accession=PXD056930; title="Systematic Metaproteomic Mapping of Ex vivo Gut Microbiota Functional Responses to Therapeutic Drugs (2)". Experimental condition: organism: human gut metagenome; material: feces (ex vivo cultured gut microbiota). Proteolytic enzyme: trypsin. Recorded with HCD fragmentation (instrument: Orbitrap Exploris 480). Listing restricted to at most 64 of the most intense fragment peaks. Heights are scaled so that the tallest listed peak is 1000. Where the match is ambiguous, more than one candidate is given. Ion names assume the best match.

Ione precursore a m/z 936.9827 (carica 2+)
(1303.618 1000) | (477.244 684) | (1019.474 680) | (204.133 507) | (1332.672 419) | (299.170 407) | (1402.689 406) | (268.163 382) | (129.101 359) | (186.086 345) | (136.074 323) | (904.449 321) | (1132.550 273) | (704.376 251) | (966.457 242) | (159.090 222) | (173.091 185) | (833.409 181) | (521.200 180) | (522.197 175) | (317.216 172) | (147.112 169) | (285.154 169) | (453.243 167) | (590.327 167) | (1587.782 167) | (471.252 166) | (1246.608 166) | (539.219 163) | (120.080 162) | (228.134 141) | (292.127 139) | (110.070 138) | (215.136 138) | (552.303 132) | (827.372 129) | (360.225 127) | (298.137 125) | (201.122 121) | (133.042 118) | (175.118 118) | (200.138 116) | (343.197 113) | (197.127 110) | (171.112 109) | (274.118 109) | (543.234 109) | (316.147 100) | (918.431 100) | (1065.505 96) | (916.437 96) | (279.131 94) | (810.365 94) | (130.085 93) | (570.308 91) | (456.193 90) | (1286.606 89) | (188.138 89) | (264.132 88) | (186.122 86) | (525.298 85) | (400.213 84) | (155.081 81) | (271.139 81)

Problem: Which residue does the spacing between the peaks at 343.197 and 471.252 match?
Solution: Taking the difference yields 128.055, in agreement with glutamine (Q), residue mass 128.059.

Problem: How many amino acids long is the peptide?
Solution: Number of residues: 18.

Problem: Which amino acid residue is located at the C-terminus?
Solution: Lysine [K].

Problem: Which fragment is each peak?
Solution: 129.101 y1-H2O; 130.085 y1-NH3; 133.042 imm C(cam); 147.112 y1; 155.081 b2-H2O; 171.112 int. IG; 173.091 b2; 186.086 int. GQ; 186.122 y2-H2O; 197.127 int. TI-H2O; 200.138 int. QV-CO; 204.133 y2; 215.136 int. TI; 228.134 int. QV; 268.163 b3-H2O; 271.139 int. VGN; 274.118 int. IC[+57.0215]; 285.154 int. GQV; 299.170 int. IGQ; 317.216 y3; 343.197 b4; 400.213 int. TIGQ; 453.243 b5-H2O; 471.252 b5; 477.244 y4; 552.303 b6-H2O; 590.327 y5; 704.376 y6; 833.409 y7; 904.449 y8; 1019.474 y9; 1132.550 y10; 1246.608 y11; 1286.606 y12-NH3; 1303.618 y12; 1402.689 y13; 1587.782 y15

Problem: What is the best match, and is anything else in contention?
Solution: ATIGQVGNIDAENIC[+57.0215]IGK
Reliability: firm

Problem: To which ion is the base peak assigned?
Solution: m/z 1303.618 represents y12, namely the last 12 residues (GNIDAENICIGK), charge 1+.

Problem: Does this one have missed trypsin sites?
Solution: Missed cleavages: none.

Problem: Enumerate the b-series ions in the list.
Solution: b2, b4 and b5.

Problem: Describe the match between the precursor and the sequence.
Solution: Referenced to the computed m/z of 936.9778, the error is +5.2 ppm.